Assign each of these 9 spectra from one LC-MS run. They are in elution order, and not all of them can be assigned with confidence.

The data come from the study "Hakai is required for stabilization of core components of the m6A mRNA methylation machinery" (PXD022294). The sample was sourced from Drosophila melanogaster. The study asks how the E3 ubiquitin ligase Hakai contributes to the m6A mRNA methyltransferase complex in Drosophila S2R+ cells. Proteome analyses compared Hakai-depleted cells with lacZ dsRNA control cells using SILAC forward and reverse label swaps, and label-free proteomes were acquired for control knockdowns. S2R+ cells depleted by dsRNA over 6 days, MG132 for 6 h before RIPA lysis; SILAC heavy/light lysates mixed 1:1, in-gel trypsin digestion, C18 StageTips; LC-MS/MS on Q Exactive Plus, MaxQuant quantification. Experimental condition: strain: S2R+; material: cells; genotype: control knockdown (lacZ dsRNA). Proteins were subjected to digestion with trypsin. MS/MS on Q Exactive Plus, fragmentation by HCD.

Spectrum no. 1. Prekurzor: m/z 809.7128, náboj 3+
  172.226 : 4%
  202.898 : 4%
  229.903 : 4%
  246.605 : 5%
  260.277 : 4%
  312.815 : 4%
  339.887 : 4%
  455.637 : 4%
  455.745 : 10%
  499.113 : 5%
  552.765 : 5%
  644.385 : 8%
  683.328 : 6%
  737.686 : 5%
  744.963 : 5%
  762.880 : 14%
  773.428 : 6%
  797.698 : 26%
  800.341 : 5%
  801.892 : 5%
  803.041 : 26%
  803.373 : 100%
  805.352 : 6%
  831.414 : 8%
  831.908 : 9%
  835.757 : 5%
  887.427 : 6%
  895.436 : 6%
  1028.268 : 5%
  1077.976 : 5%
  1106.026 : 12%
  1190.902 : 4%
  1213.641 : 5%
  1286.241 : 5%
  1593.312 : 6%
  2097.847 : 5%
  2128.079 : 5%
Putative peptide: not identified

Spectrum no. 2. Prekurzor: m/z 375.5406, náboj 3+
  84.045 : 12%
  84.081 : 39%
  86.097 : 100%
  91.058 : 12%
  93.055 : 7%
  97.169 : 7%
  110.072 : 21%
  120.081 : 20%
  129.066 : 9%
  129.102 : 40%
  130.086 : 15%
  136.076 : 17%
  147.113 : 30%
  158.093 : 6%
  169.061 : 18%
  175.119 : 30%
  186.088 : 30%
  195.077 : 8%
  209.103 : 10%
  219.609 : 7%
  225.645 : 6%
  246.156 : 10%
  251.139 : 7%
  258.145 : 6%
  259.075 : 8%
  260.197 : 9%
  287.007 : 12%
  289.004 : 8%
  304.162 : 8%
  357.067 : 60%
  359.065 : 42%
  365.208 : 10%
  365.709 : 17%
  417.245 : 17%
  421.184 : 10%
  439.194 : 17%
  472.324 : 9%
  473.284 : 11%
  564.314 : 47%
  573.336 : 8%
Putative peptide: HAETIANIQK
P(correct): 85%
Other contenders: none of these (prob. 15%)
From protein: phosphatidylinositol 3-kinase (Pi3K92E, H1ZY88)
Taxon: Drosophila melanogaster
Fragment ions: 84.05 [immonium E-H2O], 84.08 [immonium K-NH3], 86.10 [immonium L/I], 110.07 [immonium H], 129.10 [y_1-H2O], 130.09 [y_1-NH3], 147.11 [y_1], 209.10 [b_2], 258.15 [y_2-NH3], 421.18 [b_4-H2O], 439.19 [b_4], 573.34 [y_5]

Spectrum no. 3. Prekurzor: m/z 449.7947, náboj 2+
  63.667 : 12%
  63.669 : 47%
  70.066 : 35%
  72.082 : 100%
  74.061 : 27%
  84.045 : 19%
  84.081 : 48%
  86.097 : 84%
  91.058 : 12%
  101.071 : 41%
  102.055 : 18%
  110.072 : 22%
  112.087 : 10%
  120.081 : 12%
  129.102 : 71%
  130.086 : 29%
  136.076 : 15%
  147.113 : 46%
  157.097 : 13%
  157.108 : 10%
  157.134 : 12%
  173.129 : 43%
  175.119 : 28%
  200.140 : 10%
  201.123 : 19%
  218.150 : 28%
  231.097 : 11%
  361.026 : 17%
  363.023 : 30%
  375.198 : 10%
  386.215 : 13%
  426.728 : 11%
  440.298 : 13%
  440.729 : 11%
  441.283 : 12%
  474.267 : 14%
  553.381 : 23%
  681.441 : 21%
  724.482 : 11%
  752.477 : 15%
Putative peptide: RVLAIQAK
P(correct): 85%
Other contenders: none of these (prob. 15%)
Fragment ions: 72.08 [immonium V], 84.05 [immonium Q-NH3], 84.08 [immonium K-NH3], 86.10 [immonium L/I], 101.07 [immonium Q], 112.09 [immonium R-NH3], 129.10 [y_1-H2O], 130.09 [y_1-NH3], 147.11 [y_1], 200.14 [y_2-H2O], 201.12 [y_2-NH3], 218.15 [y_2], 440.30 [b_4], 441.28 [p-NH3++], 553.38 [b_5], 681.44 [b_6], 724.48 [a_7], 752.48 [b_7]

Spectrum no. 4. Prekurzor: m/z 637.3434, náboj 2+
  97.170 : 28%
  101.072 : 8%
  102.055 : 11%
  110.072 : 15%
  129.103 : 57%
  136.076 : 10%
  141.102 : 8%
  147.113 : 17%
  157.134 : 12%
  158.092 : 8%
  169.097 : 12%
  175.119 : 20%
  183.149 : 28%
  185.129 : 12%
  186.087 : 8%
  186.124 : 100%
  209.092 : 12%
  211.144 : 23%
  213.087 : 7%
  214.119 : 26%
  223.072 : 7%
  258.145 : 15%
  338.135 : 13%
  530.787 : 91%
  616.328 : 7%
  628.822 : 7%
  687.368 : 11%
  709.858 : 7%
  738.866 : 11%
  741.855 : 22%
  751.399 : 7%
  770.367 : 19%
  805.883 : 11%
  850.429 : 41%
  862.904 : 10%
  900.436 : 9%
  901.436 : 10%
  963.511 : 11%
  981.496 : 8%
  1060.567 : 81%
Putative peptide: not identified

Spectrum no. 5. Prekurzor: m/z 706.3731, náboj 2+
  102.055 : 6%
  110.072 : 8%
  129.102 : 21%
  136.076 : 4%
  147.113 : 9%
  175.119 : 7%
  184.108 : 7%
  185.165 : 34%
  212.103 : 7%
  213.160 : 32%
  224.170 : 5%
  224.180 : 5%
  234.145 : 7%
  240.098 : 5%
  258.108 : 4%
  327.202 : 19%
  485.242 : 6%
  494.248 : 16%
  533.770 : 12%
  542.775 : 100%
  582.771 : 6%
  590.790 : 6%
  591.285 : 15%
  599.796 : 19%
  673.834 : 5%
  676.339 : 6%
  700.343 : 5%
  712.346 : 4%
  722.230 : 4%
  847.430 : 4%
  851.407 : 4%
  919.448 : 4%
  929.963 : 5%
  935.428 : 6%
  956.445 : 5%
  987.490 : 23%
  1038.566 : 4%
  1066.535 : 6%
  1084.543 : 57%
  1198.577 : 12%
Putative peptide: unknown

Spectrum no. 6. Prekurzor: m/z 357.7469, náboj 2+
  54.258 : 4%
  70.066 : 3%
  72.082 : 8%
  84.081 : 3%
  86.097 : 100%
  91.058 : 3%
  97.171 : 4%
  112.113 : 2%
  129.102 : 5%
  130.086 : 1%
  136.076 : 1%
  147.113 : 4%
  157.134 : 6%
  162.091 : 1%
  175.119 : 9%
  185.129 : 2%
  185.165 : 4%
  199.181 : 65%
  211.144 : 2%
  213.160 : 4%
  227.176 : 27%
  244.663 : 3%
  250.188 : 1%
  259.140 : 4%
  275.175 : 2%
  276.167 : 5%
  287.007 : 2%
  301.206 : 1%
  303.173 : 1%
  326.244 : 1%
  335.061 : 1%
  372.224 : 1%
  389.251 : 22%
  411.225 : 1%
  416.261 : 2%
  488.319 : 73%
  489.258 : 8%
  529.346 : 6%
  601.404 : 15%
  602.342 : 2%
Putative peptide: no reliable match

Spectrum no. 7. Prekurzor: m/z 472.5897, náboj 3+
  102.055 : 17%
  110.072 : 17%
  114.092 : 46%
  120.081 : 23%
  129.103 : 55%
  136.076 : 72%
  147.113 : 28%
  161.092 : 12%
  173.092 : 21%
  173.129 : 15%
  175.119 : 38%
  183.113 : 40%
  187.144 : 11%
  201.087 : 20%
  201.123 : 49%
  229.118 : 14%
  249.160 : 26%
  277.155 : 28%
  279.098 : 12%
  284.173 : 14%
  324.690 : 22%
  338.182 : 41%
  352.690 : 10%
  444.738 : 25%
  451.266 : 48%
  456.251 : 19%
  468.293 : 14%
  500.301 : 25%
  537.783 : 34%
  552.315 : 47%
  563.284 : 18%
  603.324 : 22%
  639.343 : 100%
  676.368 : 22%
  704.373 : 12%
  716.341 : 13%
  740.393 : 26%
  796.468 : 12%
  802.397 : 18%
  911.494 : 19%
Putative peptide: AEKFSLTSTLYR
P(correct): 99%
Other contenders: none close
Fragment ions: 102.06 [immonium E], 120.08 [immonium F], 136.08 [immonium Y], 173.09 [a_2], 173.13 [int(SL-CO)], 175.12 [y_1], 183.11 [int(SL-H2O)], 201.09 [b_2], 201.12 [int(SL)], 249.16 [int(LY-CO)], 277.16 [int(LY)], 338.18 [y_2], 451.27 [y_3], 552.32 [y_4], 563.28 [b_5], 639.34 [y_5], 676.37 [b_6], 740.39 [y_6]

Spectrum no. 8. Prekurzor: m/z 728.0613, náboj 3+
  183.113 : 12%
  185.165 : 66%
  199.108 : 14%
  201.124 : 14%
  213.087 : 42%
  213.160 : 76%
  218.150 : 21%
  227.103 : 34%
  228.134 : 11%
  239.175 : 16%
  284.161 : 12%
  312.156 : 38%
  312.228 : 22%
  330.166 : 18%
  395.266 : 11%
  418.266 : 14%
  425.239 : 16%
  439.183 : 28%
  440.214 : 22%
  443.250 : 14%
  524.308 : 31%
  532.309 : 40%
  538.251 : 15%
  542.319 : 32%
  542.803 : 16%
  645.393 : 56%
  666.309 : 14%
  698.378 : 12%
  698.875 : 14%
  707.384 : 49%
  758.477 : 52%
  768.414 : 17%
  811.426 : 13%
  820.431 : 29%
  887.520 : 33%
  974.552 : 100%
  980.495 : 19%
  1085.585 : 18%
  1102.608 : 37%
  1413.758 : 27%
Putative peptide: unassigned
A peptide near this m/z would explain some peaks: VIVTEPEPDVQSELLNSLAK, 3+, precursor 727.73. Ions: 213.16 [b_2], 218.15 [y_2], 312.23 [b_3], 418.27 [y_4], 532.31 [y_5], 542.32 [b_5], 645.39 [y_6], 758.48 [y_7], 768.41 [b_7], 887.52 [y_8], 974.55 [y_9], 980.50 [b_9], 1102.61 [y_10], 1413.76 [y_13]

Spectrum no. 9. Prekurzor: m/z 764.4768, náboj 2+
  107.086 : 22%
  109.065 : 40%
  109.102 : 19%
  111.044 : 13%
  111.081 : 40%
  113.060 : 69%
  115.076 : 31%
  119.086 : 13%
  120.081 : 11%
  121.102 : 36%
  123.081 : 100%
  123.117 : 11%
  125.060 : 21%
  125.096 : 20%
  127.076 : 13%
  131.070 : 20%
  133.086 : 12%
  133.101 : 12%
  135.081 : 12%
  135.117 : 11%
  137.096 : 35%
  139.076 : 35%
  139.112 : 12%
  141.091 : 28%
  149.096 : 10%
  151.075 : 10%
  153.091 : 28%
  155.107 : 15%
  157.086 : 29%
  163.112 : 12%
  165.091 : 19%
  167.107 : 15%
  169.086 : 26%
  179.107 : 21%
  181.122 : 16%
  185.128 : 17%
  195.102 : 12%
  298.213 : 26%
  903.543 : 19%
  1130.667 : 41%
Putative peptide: unidentified